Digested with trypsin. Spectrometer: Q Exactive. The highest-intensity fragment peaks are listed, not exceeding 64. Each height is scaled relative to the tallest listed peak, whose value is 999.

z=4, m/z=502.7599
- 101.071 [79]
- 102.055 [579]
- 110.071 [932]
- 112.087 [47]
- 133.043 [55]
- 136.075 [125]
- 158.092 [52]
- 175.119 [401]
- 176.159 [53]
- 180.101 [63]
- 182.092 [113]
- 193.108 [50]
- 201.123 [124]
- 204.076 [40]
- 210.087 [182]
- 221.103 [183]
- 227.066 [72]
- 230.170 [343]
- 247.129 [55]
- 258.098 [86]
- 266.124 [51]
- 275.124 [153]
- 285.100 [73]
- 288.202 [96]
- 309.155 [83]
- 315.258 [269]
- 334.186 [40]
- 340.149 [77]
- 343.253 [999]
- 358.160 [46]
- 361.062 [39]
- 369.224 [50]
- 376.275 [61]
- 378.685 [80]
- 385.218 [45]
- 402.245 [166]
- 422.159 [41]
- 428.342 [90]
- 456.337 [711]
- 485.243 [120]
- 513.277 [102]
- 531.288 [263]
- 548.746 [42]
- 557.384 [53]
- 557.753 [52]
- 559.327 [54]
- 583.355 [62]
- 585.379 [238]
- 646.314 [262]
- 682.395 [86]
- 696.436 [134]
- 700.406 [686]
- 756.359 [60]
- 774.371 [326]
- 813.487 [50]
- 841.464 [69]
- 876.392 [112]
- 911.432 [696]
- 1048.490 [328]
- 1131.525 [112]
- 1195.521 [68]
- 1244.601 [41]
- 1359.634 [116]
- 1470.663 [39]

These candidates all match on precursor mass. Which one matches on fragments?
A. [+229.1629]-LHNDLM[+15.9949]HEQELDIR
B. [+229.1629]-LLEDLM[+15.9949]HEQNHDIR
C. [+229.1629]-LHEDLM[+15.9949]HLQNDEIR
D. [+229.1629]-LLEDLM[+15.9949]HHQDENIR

Option D. Matched b and y ions per candidate: 3 for A, 10 for B, 5 for C and 14 for D.

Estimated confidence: very strong
Fragment assignments:
ion	m/z
imm Q	101.07
imm E	102.06
imm H	110.07
imm R-NH3	112.09
y1-NH3	158.09
y1	175.12
cleaved tag	230.17
int. HH-CO	247.13
int. HQ	266.12
int. HH	275.12
int. M[+15.9949]H	285.10
y2	288.20
a1	315.26
int. LED-H2O	340.15
b1	343.25
int. LED	358.16
y6-H2O++	378.69
y3-NH3	385.22
y3	402.25
int. M[+15.9949]HH	422.16
a2	428.34
b2	456.34
y4-H2O	513.28
y4	531.29
a3	557.38
b3	585.38
y5	646.31
b4-H2O	682.40
b4	700.41
y6-H2O	756.36
y6	774.37
b5	813.49
y7	911.43
y8	1048.49
y9-CH4SO	1131.53
y9	1195.52
y11-CH4SO	1359.63